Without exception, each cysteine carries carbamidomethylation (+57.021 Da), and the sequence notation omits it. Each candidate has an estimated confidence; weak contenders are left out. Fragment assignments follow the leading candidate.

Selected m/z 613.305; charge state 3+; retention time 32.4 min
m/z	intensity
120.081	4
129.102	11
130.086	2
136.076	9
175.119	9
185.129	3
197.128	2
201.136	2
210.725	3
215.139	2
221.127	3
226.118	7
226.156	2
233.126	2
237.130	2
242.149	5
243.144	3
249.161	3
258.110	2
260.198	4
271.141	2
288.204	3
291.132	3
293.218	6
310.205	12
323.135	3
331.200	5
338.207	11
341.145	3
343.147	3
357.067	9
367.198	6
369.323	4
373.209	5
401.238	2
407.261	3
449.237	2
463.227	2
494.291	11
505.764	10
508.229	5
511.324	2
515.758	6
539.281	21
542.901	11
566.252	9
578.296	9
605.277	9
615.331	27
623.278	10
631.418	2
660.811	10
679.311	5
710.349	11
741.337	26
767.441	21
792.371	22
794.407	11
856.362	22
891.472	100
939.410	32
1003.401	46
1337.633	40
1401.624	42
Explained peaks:
367.198 y3 +GYK
539.281 y5 +TA
741.337 y7 +SD
856.362 y8 +D
1003.401 y9 +M[Oxidation]
566.252 y10 2+ +K
623.278 y11 2+ +N
1401.624 y13 +GV
338.207 b3 +[Gln->pyro-Glu]-QLI
494.291 b5 +VG
129.102 y1-H2O
130.086 y1-NH3
1337.633 y13-CH4SO
197.128 a2
271.141 internal GVN
136.076 Imm-Y
Peptide: [Gln->pyro-Glu]-QLIVGVNKM[Oxidation]DSDTAGYK (confident)
Chemical formula: C79H128N20O28S
Calculated mass: 1836.8928 Da
Explained intensity: 39%
Cleavages seen: 10 of 16
Measured neutral mass: 1836.893 Da
Residues the ladder does not order: Q1-I3, S11-D12, T13-A14, G15-K17

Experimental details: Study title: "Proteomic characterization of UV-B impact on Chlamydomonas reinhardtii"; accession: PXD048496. The sample material stems from Chlamydomonas reinhardtii. Experimental condition: material: cells, membrane-enriched pellet; treatment: UV-B; time: 16 h; medium: High Salt Medium. The protein sample was treated with trypsin for digestion. Which instrument? Q Exactive HF.